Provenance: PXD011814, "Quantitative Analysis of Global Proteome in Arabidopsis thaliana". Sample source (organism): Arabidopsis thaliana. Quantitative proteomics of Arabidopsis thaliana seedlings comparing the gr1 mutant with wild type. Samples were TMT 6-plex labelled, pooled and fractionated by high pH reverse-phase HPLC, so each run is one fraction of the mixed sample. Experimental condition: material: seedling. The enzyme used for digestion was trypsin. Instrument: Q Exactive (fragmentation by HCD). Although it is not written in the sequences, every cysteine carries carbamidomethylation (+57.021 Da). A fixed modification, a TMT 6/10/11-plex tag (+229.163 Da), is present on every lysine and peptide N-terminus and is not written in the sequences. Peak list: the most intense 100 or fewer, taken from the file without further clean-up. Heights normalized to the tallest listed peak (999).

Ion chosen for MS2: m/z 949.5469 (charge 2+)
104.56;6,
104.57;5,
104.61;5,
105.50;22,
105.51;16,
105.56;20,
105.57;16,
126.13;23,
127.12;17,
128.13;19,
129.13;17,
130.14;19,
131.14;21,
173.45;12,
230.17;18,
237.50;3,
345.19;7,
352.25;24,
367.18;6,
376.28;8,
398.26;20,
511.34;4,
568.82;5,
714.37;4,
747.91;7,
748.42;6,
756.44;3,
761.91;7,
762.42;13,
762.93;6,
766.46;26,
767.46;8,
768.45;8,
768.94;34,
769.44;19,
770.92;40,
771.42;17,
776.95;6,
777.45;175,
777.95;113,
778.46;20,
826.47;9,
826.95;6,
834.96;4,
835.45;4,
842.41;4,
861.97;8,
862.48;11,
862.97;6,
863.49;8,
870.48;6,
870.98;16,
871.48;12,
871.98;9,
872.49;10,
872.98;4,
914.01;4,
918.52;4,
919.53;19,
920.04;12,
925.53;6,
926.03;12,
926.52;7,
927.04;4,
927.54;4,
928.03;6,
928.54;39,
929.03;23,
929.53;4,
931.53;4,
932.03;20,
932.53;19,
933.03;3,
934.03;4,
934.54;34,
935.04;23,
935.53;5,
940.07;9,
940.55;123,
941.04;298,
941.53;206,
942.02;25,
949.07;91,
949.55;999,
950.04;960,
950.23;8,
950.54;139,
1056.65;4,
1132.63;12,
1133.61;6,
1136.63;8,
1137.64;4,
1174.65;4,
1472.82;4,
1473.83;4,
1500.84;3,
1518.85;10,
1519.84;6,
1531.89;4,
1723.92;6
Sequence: no peptide assigned
Measured neutral mass: 1897.079 Da